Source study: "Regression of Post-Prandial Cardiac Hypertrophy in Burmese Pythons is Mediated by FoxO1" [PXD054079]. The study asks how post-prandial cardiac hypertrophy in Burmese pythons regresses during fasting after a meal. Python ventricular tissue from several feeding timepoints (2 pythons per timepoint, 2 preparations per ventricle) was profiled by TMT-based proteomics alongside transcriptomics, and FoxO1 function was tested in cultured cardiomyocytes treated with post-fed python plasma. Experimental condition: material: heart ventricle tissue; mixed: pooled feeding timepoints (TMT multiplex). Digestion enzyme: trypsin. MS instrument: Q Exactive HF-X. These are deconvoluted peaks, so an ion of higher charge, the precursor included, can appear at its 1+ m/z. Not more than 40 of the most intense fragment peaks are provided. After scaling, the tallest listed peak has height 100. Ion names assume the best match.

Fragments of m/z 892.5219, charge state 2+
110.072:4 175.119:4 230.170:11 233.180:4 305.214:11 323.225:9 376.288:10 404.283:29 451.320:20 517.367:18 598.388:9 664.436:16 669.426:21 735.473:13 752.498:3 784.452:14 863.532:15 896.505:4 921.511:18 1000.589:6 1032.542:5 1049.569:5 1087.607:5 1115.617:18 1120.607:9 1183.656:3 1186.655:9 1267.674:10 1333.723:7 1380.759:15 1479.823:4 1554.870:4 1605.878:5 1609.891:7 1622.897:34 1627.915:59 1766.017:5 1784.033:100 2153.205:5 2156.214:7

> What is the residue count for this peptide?
Residues: 10.

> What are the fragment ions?
451.320 y1 +K[TMTpro] | 598.388 y2 +F | 669.426 y3 +A | 784.452 y4 +D | 921.511 y5 +H | 1049.569 y6 +Q | 1120.607 y7 +A | 1267.674 y8 +F | 1380.759 y9 +L | 404.283 b1 +[TMTpro]-V | 517.367 b2 +L | 664.436 b3 +F | 735.473 b4 +A | 863.532 b5 +Q | 1000.589 b6 +H | 1115.617 b7 +D | 1186.655 b8 +A | 1333.723 b9 +F | 1032.542 y6-NH3 | 376.288 a1 | 1784.033 precursor | 110.072 Imm-H | 305.214 intact tag

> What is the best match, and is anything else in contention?
[TMTpro]-VLFAQHDAFK[TMTpro]
How sure: 0.99

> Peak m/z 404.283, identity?
m/z 404.283 corresponds to b1, i.e. the first residue (V), charge 1+.